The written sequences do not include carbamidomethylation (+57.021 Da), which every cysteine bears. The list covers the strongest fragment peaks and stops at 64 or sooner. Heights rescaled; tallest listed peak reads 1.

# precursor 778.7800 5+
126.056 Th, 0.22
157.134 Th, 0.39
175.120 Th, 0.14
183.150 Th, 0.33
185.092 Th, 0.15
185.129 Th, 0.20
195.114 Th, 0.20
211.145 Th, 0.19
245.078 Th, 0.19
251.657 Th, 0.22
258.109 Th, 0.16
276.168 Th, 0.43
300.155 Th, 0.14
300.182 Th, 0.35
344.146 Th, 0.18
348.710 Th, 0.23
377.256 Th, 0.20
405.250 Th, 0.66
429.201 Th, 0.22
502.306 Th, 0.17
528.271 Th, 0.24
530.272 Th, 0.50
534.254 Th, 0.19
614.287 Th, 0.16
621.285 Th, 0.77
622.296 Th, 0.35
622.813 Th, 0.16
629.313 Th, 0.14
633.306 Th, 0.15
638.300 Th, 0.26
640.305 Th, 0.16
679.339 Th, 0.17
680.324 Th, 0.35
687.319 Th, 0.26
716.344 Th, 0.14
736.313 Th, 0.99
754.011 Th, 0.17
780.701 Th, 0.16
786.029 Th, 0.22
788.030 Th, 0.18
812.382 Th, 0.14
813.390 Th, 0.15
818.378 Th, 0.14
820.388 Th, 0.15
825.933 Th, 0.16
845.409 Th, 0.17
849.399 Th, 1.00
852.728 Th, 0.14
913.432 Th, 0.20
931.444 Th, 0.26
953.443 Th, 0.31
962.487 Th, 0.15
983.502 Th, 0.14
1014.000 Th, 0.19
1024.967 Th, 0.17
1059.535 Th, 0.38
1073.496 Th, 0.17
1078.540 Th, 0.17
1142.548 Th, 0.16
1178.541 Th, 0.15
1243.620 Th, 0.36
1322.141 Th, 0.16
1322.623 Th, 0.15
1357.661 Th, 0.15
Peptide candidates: {"[Carbamyl]-ALDEVTSSQPPPLPPPPPPAQETQEPSPILDSEETR": "90%"}
Modifications: carbamylation on the N-terminus
Formula: C169H265N43O62
Calculated monoisotopic mass: 3888.8905 Da
Precursor error: -6.9 ppm
Share of listed intensity explained: 37%
Cleavages seen: 9 of 35
Protein's organism: Homo sapiens
Observed mass: 3888.864 Da
Order taken from the database: A1-E25, P26-S27
What each peak is: 175.120: y1, 276.168: y2, 344.146: int DEV, 405.250: int PPPL, 502.306: int PPPLP, 530.272: y9^2, 534.254: y4, 621.285: y5, 736.313: y6, 849.399: y7, 962.487: y8, 1059.535: y9, 1243.620: y11

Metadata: The sample under study is from Homo sapiens. Digestion protease: trypsin. Spectra were acquired by HCD fragmentation.